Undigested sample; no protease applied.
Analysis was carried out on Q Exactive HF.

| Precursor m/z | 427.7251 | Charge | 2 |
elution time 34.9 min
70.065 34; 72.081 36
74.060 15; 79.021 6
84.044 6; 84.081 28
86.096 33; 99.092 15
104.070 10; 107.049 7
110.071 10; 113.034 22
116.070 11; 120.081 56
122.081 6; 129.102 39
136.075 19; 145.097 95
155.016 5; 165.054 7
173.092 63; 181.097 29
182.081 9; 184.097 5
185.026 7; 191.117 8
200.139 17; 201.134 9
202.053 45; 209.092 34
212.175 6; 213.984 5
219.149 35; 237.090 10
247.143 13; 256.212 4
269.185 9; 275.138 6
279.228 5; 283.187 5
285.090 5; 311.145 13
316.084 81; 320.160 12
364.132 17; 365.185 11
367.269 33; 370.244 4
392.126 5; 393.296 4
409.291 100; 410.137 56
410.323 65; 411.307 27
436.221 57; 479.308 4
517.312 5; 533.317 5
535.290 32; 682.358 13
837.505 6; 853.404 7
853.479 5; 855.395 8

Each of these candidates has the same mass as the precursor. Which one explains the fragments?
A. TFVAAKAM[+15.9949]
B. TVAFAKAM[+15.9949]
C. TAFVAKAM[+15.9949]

Select C (TAFVAKAM[+15.9949]).

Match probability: 0.99
Fragment ions:
immonium V 72.081
a1+ 74.060
immonium K-NH3 84.081
immonium F 120.081
a2+ 145.097
b2+ 173.092
y2+ 237.090
b3+ 320.160
y3+ 365.185
internal VAKA 370.244
y4+ 436.221
y5+ 535.290
y6+ 682.358